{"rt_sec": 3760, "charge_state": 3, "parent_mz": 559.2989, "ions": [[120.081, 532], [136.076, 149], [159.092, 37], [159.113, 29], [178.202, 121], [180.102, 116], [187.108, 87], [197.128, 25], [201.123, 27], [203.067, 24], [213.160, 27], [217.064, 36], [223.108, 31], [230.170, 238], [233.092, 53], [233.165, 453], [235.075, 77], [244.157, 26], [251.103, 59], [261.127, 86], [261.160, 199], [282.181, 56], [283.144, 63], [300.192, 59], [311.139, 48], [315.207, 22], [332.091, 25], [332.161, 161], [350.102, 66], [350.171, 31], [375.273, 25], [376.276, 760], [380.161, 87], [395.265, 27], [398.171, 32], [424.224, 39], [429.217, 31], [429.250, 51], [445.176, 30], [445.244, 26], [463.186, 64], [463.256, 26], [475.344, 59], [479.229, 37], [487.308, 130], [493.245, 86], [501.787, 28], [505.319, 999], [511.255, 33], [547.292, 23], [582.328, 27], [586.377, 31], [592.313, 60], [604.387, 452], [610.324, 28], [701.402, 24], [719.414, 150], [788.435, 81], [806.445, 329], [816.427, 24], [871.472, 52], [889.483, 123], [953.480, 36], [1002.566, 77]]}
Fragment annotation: y1 +K[+229.1629] at 376.276 | y2 +E at 505.319 | y3 +V at 604.387 | y4 +D at 719.414 | y5 +S at 806.445 | y6 +M[+15.9949] at 953.480 | b2 +LF at 261.160 | b3 +Y at 424.224 | b4 +S at 511.255 | b5 +V at 610.324 | y2-H2O at 487.308 | y2-H2O++ at 244.157 | y3-H2O at 586.377 | y4-H2O at 701.402 | y5-H2O at 788.435 | y6-CH4SO at 889.483 | y7-CH4SO at 1002.566 | b4-H2O at 493.245 | b5-H2O at 592.313 | a2 at 233.165 | a5 at 582.328 | internal SV-CO at 159.113 | internal SV at 187.108 | internal SD at 203.067 | internal VL at 213.160 | internal M[+15.9949]S-H2O at 217.064 | internal YS-CO at 223.108 | internal YS-H2O at 233.092 | internal M[+15.9949]S at 235.075 | internal YS at 251.103 | internal LM[+15.9949] at 261.127 | internal SVL-H2O at 282.181 | internal FY-CO at 283.144 | internal SVL at 300.192 | internal FY at 311.139 | internal M[+15.9949]SD-H2O at 332.091 | internal YSV-H2O at 332.161 | internal M[+15.9949]SD at 350.102 | internal YSV at 350.171 | internal FYS-H2O at 380.161 | internal FYS at 398.171 | internal LM[+15.9949]SD at 463.186 | internal YSVL at 463.256 | immonium F at 120.081 | immonium Y at 136.076 | whole tag at 230.170
Proposed sequence: LFYSVLM[+15.9949]SDVEK[+229.1629] (0.99)
Mods: oxidation on M7 and a TMT 6/10/11-plex tag on K12
Monoisotopic mass: 1674.8742 Da
Backbone bonds with an ion: 10 of 11
Protein match: NADP-dependent malic enzyme (Me1, P06801)
Species: Mus musculus
Neutral mass: 1674.875 Da

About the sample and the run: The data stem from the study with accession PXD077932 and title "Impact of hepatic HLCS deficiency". Sample from Mus musculus. Sample details: run type: fraction series; material: liver; genotype: Hlcs floxed; time: 24 h fasted; tmt mix: eGFP-injected control and iCre-injected Hlcs liver knockout; fraction: 6. Protein digestion was performed with trypsin. Data were collected with HCD fragmentation on Orbitrap Fusion Lumos.